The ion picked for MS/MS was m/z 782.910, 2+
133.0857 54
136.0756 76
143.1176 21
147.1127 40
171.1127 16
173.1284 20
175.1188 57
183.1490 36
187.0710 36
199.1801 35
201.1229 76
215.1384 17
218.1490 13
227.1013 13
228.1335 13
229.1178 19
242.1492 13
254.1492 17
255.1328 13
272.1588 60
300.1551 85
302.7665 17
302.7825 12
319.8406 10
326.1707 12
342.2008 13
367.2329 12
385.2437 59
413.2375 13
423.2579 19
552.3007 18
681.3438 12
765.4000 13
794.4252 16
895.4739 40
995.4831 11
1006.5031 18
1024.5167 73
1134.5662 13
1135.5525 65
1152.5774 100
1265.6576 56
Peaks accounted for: {"y1 +K": 147.1127, "y3 +YL": 423.2579, "y4 +E": 552.3007, "y5 +E": 681.3438, "y6 +L": 794.4252, "y7 +T": 895.4739, "y8 +E": 1024.5167, "y9 +Q": 1152.5774, "y10 +I": 1265.6576, "b2 +AD": 187.0710, "b3 +L": 300.1551, "b4 +I": 413.2375, "y8-H2O": 1006.5031, "y9-H2O": 1134.5662, "y9-NH3": 1135.5525, "a3": 272.1588, "a4": 385.2437, "DL-CO internal": 201.1229, "TL internal": 215.1384, "DL internal": 229.1178, "IQ internal": 242.1492, "DLI internal": 342.2008, "imm. Y": 136.0756}
Putative peptide: ADLIQETLEEYLK
Match probability: 0.99
Alternative assignments: none in contention
Monoisotopic mass: 1563.8032 Da | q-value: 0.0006 | Residues whose order the peaks leave open: A1-D2, Y11-L12

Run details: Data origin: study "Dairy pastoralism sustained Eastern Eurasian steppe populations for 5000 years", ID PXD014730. The sample: organism: Homo sapiens (ancient); material: dental calculus; extract: demineralized, SP3 protein extraction. Enzyme used for proteolysis: trypsin. These spectra were measured on Q Exactive.